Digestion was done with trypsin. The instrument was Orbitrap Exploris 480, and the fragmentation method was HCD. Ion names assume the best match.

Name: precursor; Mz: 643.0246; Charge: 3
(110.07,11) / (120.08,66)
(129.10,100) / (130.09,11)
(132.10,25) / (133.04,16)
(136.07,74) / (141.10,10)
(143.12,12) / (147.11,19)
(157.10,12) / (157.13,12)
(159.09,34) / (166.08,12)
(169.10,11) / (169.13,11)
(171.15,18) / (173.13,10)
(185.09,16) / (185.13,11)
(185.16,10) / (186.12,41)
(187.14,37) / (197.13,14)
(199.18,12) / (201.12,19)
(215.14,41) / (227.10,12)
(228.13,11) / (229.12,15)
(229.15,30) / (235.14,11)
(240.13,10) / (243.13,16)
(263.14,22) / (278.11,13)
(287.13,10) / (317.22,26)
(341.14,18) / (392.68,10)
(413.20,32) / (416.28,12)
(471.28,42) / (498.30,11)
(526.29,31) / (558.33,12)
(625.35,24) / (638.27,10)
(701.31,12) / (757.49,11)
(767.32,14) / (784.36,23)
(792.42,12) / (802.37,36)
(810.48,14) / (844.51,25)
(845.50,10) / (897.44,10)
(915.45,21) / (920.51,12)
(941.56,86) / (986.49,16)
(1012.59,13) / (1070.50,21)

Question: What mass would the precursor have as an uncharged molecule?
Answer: By the relation M = (m/z − 1.00728) × 3, M is 1926.052 Da.

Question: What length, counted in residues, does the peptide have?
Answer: 18 residues.

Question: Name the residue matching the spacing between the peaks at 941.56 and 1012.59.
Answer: The peaks are 71.03 apart, matching alanine (A) with residue mass 71.04.

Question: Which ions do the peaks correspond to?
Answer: y1 = 132.10 | W immonium = 159.09 | y3 = 317.22 | b7-H2O++ = 392.68 | internal-PSLD = 413.20 | y4 = 416.28 | y9++ = 471.28 | y10-NH3++ = 498.30 | internal-PSLDL = 526.29 | internal-PSLDLV = 625.35 | b6 = 701.31 | b7-H2O = 784.36 | b7 = 802.37 | y8 = 844.51 | b8-H2O = 897.44 | b8 = 915.45 | y9 = 941.56 | b9 = 986.49 | y10 = 1012.59

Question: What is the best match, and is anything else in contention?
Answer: WKEGEATLAPSLDLVGKI
Match probability: 98%
Lower-ranked matches: none close

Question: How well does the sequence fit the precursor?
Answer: The deviation from the calculated m/z of 643.0227 is +3.0 ppm.

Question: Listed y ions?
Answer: y1, y3, y4, y8, y9 and y10.

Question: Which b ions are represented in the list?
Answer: b6, b7, b8 and b9.

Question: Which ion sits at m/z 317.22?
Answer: m/z 317.22 is labelled y3, which refers to the last 3 residues (GKI), charge 1+.